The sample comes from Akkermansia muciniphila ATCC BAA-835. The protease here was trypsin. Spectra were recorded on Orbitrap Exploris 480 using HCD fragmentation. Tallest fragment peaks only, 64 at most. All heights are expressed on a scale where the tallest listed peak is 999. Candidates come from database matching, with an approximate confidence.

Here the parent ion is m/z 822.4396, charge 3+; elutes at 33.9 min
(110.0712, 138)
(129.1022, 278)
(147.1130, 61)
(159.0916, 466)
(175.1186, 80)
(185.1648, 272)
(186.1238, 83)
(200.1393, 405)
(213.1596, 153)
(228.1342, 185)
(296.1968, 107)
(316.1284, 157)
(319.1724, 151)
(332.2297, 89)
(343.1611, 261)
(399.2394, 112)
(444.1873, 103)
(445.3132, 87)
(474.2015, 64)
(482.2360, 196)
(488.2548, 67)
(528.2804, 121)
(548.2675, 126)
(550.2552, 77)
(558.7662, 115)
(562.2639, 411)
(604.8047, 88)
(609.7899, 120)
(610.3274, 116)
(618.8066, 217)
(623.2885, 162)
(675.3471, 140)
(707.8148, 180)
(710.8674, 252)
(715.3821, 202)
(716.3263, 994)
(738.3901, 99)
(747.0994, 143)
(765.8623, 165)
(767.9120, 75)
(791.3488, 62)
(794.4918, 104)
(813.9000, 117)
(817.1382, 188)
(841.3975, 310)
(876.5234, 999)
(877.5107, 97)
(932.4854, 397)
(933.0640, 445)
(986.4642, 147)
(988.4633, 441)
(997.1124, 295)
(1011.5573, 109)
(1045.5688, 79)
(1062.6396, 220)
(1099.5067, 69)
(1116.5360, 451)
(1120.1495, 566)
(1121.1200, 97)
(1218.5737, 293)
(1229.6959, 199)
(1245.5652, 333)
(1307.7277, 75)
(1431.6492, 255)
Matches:
1) C(+71.04)RWVNQQHIIALPAEEFALR, 35%
Precursor neutral mass: 2464.297 Da
Annotation: y1 at 175.12, y8 at 932.49, y9 at 1045.57, y11 at 1229.70, b7 at 986.46, b8^2 at 562.26, b9^2 at 618.81, b10^2 at 675.35, b11^2 at 710.87, immonium H at 110.07, immonium W at 159.09